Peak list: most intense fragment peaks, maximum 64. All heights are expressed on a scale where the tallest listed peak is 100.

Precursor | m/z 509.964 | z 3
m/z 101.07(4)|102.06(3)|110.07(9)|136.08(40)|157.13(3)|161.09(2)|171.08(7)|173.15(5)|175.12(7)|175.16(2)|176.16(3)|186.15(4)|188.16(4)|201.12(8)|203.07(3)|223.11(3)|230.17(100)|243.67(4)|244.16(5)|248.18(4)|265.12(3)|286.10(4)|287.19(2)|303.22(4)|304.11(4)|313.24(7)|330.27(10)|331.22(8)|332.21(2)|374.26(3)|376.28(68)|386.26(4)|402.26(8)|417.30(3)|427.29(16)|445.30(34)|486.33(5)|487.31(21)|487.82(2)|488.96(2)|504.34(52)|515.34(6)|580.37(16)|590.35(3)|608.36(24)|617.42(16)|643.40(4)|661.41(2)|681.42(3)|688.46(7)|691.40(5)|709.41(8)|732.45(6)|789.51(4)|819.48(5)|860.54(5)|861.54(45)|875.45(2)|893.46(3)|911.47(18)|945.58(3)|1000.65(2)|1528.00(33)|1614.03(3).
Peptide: [TMT6plex]-GPTPEEAIQK[TMT6plex]
Confidence: 99%
Modified residues: a TMT 6/10/11-plex tag on the N-terminus and a TMT 6/10/11-plex tag on K10; Matched intensity: 43%; Backbone bonds with an ion: 5 of 9; Protein match: Charged multivesicular body protein 4a (CHMP4A, Q9BY43); Location: 16-25; Organism: Homo sapiens; Measured neutral mass: 1526.870 Da; Order not fixed by the main ion series: P2-E6
Annotation: {"376.28": "y1", "504.34": "y2", "617.42": "y3", "688.46": "y4", "287.19": "b1", "911.47": "b7", "486.33": "y2-H2O", "487.31": "y2-NH3", "244.16": "y2-NH3(2+)", "893.46": "b7-H2O", "101.07": "immonium Q", "102.06": "immonium E", "230.17": "intact tag"}

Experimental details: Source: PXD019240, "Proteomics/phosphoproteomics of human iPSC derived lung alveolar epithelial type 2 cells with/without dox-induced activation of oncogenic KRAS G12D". The sample was obtained from Homo sapiens. Sample conditions: strain: iPSC line with NKX2-1 GFP and SFTPC tdTomato reporters; material: iPSC-derived alveolar epithelial type 2 cells; genotype: doxycycline-inducible KRAS G12D in AAVS1; extract: whole proteome; tmt mix: doxycycline vs vehicle. Protein digestion was performed with trypsin. The peptides were measured on Q Exactive HF-X. Note that fragments of known charge are reported as if singly charged.